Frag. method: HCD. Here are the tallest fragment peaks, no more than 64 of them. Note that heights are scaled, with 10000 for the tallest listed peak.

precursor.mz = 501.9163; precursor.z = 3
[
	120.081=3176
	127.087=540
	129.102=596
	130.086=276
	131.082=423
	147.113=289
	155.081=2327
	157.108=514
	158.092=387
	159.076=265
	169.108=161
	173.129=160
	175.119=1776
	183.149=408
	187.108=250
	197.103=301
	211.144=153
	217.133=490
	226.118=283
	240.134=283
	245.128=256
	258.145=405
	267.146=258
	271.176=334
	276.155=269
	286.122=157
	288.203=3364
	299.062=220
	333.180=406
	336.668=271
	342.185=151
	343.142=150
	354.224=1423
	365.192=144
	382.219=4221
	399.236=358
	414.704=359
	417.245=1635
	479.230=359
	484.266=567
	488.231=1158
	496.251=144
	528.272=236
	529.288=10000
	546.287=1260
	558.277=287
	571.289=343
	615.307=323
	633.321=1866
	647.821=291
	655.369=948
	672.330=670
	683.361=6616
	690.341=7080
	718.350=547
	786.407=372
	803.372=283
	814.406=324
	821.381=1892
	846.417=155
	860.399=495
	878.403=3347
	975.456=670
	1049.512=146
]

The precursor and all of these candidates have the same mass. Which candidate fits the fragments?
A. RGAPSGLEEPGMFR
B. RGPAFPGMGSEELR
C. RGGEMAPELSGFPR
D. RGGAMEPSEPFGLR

RGPAFPGMGSEELR, labeled B. Matched b and y ions by option: 2 for A, 15 for B, 1 for C and 3 for D.

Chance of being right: 99%
Fragment annotation: y(1) 175.119, y(2) 288.203, y(3) 417.245, y(4) 546.287, y(5) 633.321, y(6) 690.341, y(7) 821.381, y(8) 878.403, y(9) 975.456, y(9)++ 488.231, b(4) 382.219, b(5) 529.288, b(7) 683.361, b(7)++ 342.185, b(8) 814.406, y(1)-H2O 157.108, y(1)-NH3 158.092, y(2)-NH3 271.176, y(3)-H2O 399.236, y(4)-H2O 528.272, y(5)-H2O 615.307, y(6)-H2O 672.330, y(6)-H2O++ 336.668, y(7)-H2O 803.372, y(8)-H2O 860.399, y(9)-H2O++ 479.230, b(2)-NH3 197.103, b(4)-NH3 365.192, b(7)-H2O++ 333.180, a(4) 354.224, a(7) 655.369, a(8) 786.407, GP-CO internal 127.087, GP internal 155.081, FP-CO internal 217.133, GPA internal 226.118, FP internal 245.128, PGM internal 286.122, PGMG internal 343.142, immonium F 120.081